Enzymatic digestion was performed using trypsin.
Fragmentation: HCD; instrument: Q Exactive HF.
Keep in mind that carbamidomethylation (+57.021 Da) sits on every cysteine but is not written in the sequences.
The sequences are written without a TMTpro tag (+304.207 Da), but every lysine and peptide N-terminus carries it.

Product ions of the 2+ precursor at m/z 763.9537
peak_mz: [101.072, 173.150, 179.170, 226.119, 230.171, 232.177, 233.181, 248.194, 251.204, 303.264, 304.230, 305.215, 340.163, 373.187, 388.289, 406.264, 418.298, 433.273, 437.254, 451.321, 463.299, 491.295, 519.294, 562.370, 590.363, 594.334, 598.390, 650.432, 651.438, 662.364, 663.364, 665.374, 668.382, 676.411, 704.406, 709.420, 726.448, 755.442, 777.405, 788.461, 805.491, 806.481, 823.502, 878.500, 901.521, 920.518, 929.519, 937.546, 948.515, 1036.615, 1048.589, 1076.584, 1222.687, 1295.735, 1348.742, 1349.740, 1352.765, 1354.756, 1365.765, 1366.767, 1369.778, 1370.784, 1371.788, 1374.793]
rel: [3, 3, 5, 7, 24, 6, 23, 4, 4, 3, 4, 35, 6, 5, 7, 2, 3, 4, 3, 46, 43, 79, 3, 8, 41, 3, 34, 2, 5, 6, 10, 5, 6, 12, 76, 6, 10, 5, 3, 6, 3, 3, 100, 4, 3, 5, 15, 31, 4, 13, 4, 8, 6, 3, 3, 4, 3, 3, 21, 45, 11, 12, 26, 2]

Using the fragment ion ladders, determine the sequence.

A precursor at m/z 763.9537 with charge 2+ means a neutral mass of 1525.893 Da.

y ions in order from the C-terminus, measured from water plus a proton (19.018):
y1 451.321: +432.303 = K(+304.21)
y2 598.390: +147.069 = F
y3 726.448: +128.058 = Q
y4 823.502: +97.054 = P
y5 937.546: +114.044 = N
y6 1036.615: +99.069 = V
From the final y ion to the whole peptide (MH+): 490.29 = W with the terminal +304.21

b series | from N-terminus | start H+ (1.007):
b1 491.295: +490.288 = W with the terminal +304.21
b2 590.363: +99.068 = V
b3 704.406: +114.043 = N
b5 929.519: +225.113 = possibly P + Q
b6 1076.584: +147.065 = F
The last b ion falls 432.31 short of MH+ minus water, which corresponds to K(+304.21)

Answer: the peptide is WVNPQFK, with calculated mass 1525.890 Da.

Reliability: 99%
Annotation: 451.32 y1; 598.39 y2; 726.45 y3; 823.50 y4; 937.55 y5; 1036.62 y6; 491.30 b1; 590.36 b2; 704.41 b3; 929.52 b5; 1076.58 b6; 709.42 y3-NH3; 805.49 y4-H2O; 806.48 y4-NH3; 920.52 y5-NH3; 463.30 a1; 562.37 a2; 676.41 a3; 901.52 a5; 1048.59 a6; 755.44 p-NH3^2+; 226.12 internal PQ; 340.16 internal NPQ; 373.19 internal PQF; 101.07 imm. Q; 305.22 intact tag